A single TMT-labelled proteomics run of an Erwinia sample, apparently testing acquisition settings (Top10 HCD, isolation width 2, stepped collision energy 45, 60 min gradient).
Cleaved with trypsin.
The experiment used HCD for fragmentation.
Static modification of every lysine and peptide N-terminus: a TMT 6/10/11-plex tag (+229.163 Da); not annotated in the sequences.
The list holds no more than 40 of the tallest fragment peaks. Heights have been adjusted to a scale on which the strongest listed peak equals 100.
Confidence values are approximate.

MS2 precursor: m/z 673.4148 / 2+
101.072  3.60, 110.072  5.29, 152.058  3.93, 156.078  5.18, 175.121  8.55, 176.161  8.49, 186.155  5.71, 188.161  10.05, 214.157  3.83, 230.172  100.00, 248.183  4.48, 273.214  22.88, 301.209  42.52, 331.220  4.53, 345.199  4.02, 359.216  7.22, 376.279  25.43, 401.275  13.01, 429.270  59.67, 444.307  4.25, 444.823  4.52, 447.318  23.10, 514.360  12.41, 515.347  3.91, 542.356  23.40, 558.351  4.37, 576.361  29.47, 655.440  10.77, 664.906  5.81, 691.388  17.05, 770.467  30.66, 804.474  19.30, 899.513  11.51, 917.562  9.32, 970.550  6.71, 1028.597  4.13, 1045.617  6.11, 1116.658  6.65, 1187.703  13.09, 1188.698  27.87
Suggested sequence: AQILDEAK (0.99)
Modifications: only the fixed ones; Elemental formula: C54[13C]8H106N12[15N]2O18; Mass error: +9.8 ppm; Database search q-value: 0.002
Ion assignments:
ion	m/z
whole tag	230.172
b2	429.270
b1	301.209
b5	770.467
y3	576.361
y1	376.279
b3	542.356
y2	447.318
a1	273.214
y5	804.474
y4	691.388
a2	401.275
a3	514.360
b6	899.513
b4	655.440
y6	917.562
b7	970.550
y7	1045.617
precursor-NH3^2	664.906
y3-H2O	558.351
y7-NH3	1028.597
Imm-Q	101.072